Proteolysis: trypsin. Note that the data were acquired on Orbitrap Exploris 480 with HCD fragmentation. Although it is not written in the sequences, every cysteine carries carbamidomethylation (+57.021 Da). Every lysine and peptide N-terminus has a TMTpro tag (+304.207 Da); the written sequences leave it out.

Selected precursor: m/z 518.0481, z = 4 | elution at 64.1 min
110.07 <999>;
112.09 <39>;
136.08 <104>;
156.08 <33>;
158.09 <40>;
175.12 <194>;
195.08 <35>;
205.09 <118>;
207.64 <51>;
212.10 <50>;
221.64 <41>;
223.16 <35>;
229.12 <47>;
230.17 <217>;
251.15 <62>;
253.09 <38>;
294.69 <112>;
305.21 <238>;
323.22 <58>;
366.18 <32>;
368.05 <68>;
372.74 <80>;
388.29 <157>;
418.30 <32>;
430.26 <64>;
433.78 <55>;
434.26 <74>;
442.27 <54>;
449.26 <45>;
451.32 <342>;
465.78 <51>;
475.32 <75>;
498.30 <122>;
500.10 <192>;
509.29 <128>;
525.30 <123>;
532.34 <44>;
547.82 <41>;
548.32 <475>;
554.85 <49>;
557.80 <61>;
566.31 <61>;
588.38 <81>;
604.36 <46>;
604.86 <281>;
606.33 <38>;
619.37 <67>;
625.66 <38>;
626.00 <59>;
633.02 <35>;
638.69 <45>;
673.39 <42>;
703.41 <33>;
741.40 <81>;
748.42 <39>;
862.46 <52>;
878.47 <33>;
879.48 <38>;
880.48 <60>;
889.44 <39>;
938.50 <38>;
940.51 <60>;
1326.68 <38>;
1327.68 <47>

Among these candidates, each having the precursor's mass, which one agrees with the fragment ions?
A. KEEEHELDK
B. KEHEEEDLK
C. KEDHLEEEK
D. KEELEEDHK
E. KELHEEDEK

Answer: D
Compare the matched b and y ions: 3 for A, 2 for B, 2 for C, 9 for D and 2 for E.

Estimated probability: 99%
Explained peaks: 110.07 is immonium H; 294.69 is y2 2+; 305.21 is cleaved tag; 433.78 is b2 2+; 451.32 is y1; 498.30 is b3 2+; 554.85 is b4 2+; 588.38 is y2; 619.37 is b5 2+; 703.41 is y3; 741.40 is b7 2+